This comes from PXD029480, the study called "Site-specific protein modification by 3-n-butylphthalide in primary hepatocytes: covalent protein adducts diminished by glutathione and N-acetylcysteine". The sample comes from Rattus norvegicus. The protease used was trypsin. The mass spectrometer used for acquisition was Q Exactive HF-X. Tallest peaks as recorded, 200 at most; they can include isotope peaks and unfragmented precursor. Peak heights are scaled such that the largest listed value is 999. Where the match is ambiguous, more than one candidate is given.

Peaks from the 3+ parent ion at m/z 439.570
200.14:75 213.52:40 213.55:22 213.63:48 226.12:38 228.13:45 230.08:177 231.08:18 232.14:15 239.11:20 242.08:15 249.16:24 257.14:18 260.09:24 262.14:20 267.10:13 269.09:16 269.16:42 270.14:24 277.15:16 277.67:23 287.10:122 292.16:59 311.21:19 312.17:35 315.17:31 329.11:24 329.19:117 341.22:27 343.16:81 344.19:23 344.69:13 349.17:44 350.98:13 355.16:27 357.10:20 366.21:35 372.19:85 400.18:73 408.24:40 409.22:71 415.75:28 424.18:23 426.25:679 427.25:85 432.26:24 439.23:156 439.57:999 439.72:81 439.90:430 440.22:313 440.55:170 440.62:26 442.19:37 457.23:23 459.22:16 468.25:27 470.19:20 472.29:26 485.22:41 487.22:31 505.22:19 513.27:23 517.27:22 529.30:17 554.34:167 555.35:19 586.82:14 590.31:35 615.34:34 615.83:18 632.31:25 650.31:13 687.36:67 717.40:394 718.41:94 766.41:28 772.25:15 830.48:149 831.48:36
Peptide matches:
* SGDNLIYKPPGR	99%
PTMs: none; Explained intensity: 64%; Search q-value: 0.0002; From protein: Endoplasmic reticulum resident protein 44 (Erp44, A6KJF6); Protein's organism: Rattus norvegicus; Neutral mass: 1315.688 Da
Peak identities: 213.63 -> y4++, 232.14 -> y2, 242.08 -> b3-H2O, 260.09 -> b3, 269.16 -> y5-NH3++, 277.67 -> y5++, 287.10 -> internal-GDN, 312.17 -> y3-NH3, 329.19 -> y3, 341.22 -> internal-NLI, 343.16 -> internal-DNL, 357.10 -> b4-NH3, 400.18 -> internal-GDNL, 409.22 -> y4-NH3, 415.75 -> y7++, 426.25 -> y4, 427.25 -> y4 13C, 439.57 -> parent+++, 439.90 -> parent+++ 13C, 459.22 -> a5, 470.19 -> b5-NH3, 472.29 -> y8++, 487.22 -> b5, 554.34 -> y5, 586.82 -> y10++, 615.34 -> y11++, 717.40 -> y6, 718.41 -> y6 13C, 830.48 -> y7, 831.48 -> y7 13C